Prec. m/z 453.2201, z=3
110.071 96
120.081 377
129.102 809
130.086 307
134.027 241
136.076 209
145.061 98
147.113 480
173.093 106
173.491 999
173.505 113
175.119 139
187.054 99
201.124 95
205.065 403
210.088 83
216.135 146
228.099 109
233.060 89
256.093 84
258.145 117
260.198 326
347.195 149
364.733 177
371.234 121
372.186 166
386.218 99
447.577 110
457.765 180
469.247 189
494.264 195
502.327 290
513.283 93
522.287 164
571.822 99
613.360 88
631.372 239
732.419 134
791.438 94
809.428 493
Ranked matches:
  C[Carboxymethyl]ATSKPAFFAEK (90%)
PTMs: carboxymethylation on C1; Calculated mass: 1356.6384 Da; Explained intensity: 43%; Protein's organism: Homo sapiens; Neutral mass: 1356.638 Da; Residues whose order the peaks leave open: C1-A2, T3-K5, P6-F8, A10-E11
Fragment annotation:
110.071 96 unassigned
120.081 377 imm F
129.102 809 y1-H2O
130.086 307 y1-NH3
134.027 241 a1
136.076 209 unassigned
145.061 98 unassigned
147.113 480 y1
173.093 106 unassigned
173.491 999 unassigned
173.505 113 unassigned
175.119 139 unassigned
187.054 99 unassigned
201.124 95 unassigned
205.065 403 a2
210.088 83 unassigned
216.135 146 unassigned
228.099 109 unassigned
233.060 89 b2
256.093 84 unassigned
258.145 117 y2-H2O
260.198 326 unassigned
347.195 149 y3
364.733 177 unassigned
371.234 121 unassigned
372.186 166 unassigned
386.218 99 unassigned
447.577 110 unassigned
457.765 180 unassigned
469.247 189 unassigned
494.264 195 y4
502.327 290 unassigned
513.283 93 unassigned
522.287 164 unassigned
571.822 99 unassigned
613.360 88 unassigned
631.372 239 unassigned
732.419 134 unassigned
791.438 94 unassigned
809.428 493 y7

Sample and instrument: The material is from Homo sapiens. Sample details: material: immortalized podocytes, streptavidin pulldown; treatment: BioID bait Rac1; genotype: wild type. The enzyme used for digestion was trypsin. The peptides were measured on Orbitrap Fusion.